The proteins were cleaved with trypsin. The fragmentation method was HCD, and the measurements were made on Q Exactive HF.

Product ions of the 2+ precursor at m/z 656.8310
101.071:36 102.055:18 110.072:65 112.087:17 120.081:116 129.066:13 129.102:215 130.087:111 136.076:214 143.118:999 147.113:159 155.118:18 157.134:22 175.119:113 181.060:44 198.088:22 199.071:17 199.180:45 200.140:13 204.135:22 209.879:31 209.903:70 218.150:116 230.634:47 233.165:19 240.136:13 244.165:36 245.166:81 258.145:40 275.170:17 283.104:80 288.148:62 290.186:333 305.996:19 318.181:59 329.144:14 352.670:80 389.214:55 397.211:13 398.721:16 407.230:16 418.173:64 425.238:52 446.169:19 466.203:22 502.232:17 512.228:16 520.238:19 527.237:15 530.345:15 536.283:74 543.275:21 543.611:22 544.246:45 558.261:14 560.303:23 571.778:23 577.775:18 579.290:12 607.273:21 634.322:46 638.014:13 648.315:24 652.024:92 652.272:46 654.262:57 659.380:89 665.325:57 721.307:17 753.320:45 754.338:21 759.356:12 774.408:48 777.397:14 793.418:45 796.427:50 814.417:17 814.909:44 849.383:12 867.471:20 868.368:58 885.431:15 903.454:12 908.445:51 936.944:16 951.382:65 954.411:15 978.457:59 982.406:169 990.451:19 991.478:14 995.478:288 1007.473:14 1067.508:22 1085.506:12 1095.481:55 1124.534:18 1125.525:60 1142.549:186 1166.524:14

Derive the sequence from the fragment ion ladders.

Since the precursor at m/z 656.8310 has charge 2+, its neutral mass is 1311.647 Da.

y ladder from the C-terminus, baseline water + proton = 19.018:
y1 147.113: +128.095 = K
y2 275.170: +128.057 = Q
y3 389.214: +114.044 = N
y4 536.283: +147.069 = F
y5 665.325: +129.042 = E
y6 793.418: +128.093 = K
y7 908.445: +115.027 = D
y8 995.478: +87.033 = S
y9 1142.549: +147.071 = F
Subtracting the last y ion from MH+: 170.11 = L/I with the terminal +57.02

b series read N-terminus first; origin at a proton (1.007):
b? 318.181: +317.174 = an unresolved gap
b? 520.238: +202.057 = maybe D + S; order not shown

Peptide matched to the spectrum: (cam)-IFSDKEFNQK, computed mass 1311.646 Da. Caveat: nothing in these steps tells L from I.

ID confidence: 85%
Annotated peaks:
* 147.113 = y1 +K
* 275.170 = y2 +Q
* 389.214 = y3 +N
* 536.283 = y4 +F
* 665.325 = y5 +E
* 793.418 = y6 +K
* 397.211 = y6^2
* 908.445 = y7 +D
* 995.478 = y8 +S
* 1142.549 = y9 +F
* 571.778 = y9^2
* 318.181 = b2 +(cam)-IF
* 520.238 = b4 +SD
* 129.102 = y1-H2O
* 130.087 = y1-NH3
* 258.145 = y2-NH3
* 978.457 = y8-NH3
* 1124.534 = y9-H2O
* 1125.525 = y9-NH3
* 502.232 = b4-H2O
* 143.118 = a1
* 290.186 = a2
* 648.315 = p-NH3^2
* 101.071 = immonium Q
* 102.055 = immonium E
* 120.081 = immonium F